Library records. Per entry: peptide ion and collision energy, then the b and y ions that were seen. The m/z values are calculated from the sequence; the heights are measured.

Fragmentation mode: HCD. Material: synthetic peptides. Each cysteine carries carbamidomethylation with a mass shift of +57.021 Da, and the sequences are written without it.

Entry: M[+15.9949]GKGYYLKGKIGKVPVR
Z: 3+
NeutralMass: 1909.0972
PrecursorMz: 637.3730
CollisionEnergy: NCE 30
mz_array: [175.119, 186.124, 205.064, 333.159, 371.240, 384.758, 448.806, 470.309, 477.316, 541.364, 571.805, 598.404, 628.347, 655.425, 656.858, 679.438, 716.307, 760.969, 768.509, 789.480, 829.391, 853.527, 882.038, 953.625, 957.486]
intensity_array: [35, 30, 10, 10, 25, 5, 5, 20, 20, 15, 20, 20, 25, 100, 5, 15, 10, 10, 60, 35, 10, 10, 5, 35, 10]
annotation: ["y(1)+", "y(3)++", "b(2)+", "b(3)+", "y(3)+", "y(7)++", "y(8)++", "y(4)+", "y(9)++", "y(10)++", "b(10)++", "y(5)+", "b(11)++", "y(6)+", "b(12)++", "y(12)++", "b(6)+", "y(13)++", "y(7)+", "y(14)++", "b(7)+", "y(15)++", "y(16)++", "y(9)+", "b(8)+"]

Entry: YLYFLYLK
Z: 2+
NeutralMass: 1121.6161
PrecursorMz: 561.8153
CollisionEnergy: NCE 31
mz_array: [147.113, 260.197, 277.155, 423.260, 440.218, 536.344, 587.286, 683.413, 700.370, 846.476, 959.560]
intensity_array: [9, 14, 34, 22, 5, 17, 12, 26, 6, 100, 19]
annotation: ["y(1)+", "y(2)+", "b(2)+", "y(3)+", "b(3)+", "y(4)+", "b(4)+", "y(5)+", "b(5)+", "y(6)+", "y(7)+"]

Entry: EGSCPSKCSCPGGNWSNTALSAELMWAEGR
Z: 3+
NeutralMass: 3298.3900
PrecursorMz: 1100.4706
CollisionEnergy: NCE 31
mz_array: [175.119, 232.140, 274.103, 361.183, 432.220, 434.134, 618.299, 739.776, 746.314, 749.340, 832.816, 862.424, 906.344, 991.467, 993.376, 1062.504, 1074.002, 1149.536, 1153.407, 1197.534, 1262.620, 1333.657, 1433.639, 1434.705, 1478.546, 1548.748, 1635.780]
intensity_array: [12, 30, 3, 15, 33, 8, 40, 4, 6, 37, 5, 36, 5, 34, 11, 45, 8, 100, 25, 3, 62, 37, 3, 25, 8, 13, 18]
annotation: ["y(1)+", "y(2)+", "b(3)+", "y(3)+", "y(4)+", "b(4)+", "y(5)+", "b(14)++", "b(7)+", "y(6)+", "b(15)++", "y(7)+", "b(8)+", "y(8)+", "b(9)+", "y(9)+", "y(20)++", "y(10)+", "b(10)+", "y(22)++", "y(11)+", "y(12)+", "y(26)++", "y(13)+", "b(14)+", "y(14)+", "y(15)+"]

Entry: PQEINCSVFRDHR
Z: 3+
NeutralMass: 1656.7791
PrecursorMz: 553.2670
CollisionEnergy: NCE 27
mz_array: [175.119, 226.119, 312.178, 355.161, 468.245, 595.778, 652.320, 673.812, 716.841, 742.341, 780.870]
intensity_array: [11, 33, 94, 12, 1, 16, 20, 86, 100, 6, 67]
annotation: ["y(1)+", "b(2)+", "y(2)+", "b(3)+", "b(4)+", "y(9)++", "y(10)++", "b(11)++", "y(11)++", "b(12)++", "y(12)++"]

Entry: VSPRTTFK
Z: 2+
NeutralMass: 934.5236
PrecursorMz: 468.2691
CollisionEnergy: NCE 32
mz_array: [147.113, 187.108, 294.181, 375.219, 395.229, 418.735, 440.262, 496.277, 541.309, 642.357, 652.378, 749.430, 789.425, 836.462]
intensity_array: [36, 31, 10, 76, 2, 49, 2, 2, 2, 19, 3, 100, 26, 44]
annotation: ["y(1)+", "b(2)+", "y(2)+", "y(6)++", "y(3)+", "y(7)++", "b(4)+", "y(4)+", "b(5)+", "b(6)+", "y(5)+", "y(6)+", "b(7)+", "y(7)+"]

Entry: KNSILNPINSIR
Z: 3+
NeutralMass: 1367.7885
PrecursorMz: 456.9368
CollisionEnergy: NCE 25
mz_array: [175.119, 278.676, 288.203, 335.698, 350.211, 375.235, 384.224, 407.233, 443.261, 489.278, 556.345, 602.362, 670.388, 699.415, 767.441, 813.458]
intensity_array: [4, 1, 1, 6, 33, 7, 8, 3, 12, 100, 15, 12, 55, 20, 1, 2]
annotation: ["y(1)+", "b(5)++", "y(2)+", "b(6)++", "y(6)++", "y(3)+", "b(7)++", "y(7)++", "b(4)+", "y(4)+", "b(5)+", "y(5)+", "b(6)+", "y(6)+", "b(7)+", "y(7)+"]

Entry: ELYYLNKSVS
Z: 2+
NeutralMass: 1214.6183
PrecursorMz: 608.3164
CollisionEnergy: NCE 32
mz_array: [106.050, 205.118, 243.134, 292.150, 324.190, 405.721, 406.197, 420.245, 487.253, 534.288, 569.261, 647.372, 682.345, 796.388, 810.436, 924.483, 973.499, 1011.515]
intensity_array: [28, 16, 100, 1, 1, 3, 36, 38, 4, 61, 9, 76, 18, 2, 58, 3, 34, 23]
annotation: ["y(1)+", "y(2)+", "b(2)+", "y(3)+", "y(6)++", "y(7)++", "b(3)+", "y(4)+", "y(8)++", "y(5)+", "b(4)+", "y(6)+", "b(5)+", "b(6)+", "y(7)+", "b(7)+", "y(8)+", "b(8)+"]

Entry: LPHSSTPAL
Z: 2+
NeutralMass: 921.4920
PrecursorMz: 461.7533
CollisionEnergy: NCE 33
mz_array: [132.102, 203.139, 211.144, 300.192, 348.203, 360.687, 435.235, 522.267, 623.315, 720.367, 791.405]
intensity_array: [100, 9, 10, 37, 16, 18, 11, 7, 68, 3, 51]
annotation: ["y(1)+", "y(2)+", "b(2)+", "y(3)+", "b(3)+", "b(7)++", "b(4)+", "b(5)+", "b(6)+", "b(7)+", "b(8)+"]

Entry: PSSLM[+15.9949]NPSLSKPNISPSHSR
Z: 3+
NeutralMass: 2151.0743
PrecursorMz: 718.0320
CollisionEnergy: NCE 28
mz_array: [185.092, 385.208, 497.757, 532.244, 583.295, 605.320, 646.286, 670.327, 753.905, 810.926, 884.444, 940.986, 984.502, 994.506, 1028.018]
intensity_array: [12, 12, 50, 12, 25, 12, 25, 38, 100, 38, 38, 12, 38, 100, 25]
annotation: ["b(2)+", "b(4)+", "y(9)++", "b(5)+", "y(5)+", "y(11)++", "b(6)+", "y(6)+", "y(14)++", "y(15)++", "y(16)++", "y(17)++", "y(18)++", "y(9)+", "y(19)++"]

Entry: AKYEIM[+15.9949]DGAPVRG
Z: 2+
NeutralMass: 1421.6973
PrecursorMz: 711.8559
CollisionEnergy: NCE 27
mz_array: [200.139, 232.140, 363.203, 428.262, 466.237, 492.245, 499.299, 556.320, 605.329, 612.290, 671.347, 674.340, 676.337, 752.365, 818.383, 931.467, 995.450, 1060.509, 1223.573]
intensity_array: [75, 6, 31, 62, 12, 31, 12, 69, 25, 19, 38, 19, 38, 6, 69, 50, 19, 50, 100]
annotation: ["b(2)+", "y(2)+", "b(3)+", "y(4)+", "y(9)++", "b(4)+", "y(5)+", "y(6)+", "b(5)+", "y(11)++", "y(7)+", "b(12)++", "y(12)++", "b(6)+", "y(8)+", "y(9)+", "b(9)+", "y(10)+", "y(11)+"]

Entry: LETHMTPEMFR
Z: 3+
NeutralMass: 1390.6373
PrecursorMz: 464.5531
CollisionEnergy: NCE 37
mz_array: [175.119, 243.134, 322.187, 340.165, 453.228, 481.241, 524.739, 582.270, 612.281, 679.323, 713.329, 780.371, 911.411, 1048.470]
intensity_array: [36, 8, 15, 13, 60, 14, 8, 44, 6, 100, 5, 34, 45, 2]
annotation: ["y(1)+", "b(2)+", "y(2)+", "y(5)++", "y(3)+", "b(4)+", "y(8)++", "y(4)+", "b(5)+", "y(5)+", "b(6)+", "y(6)+", "y(7)+", "y(8)+"]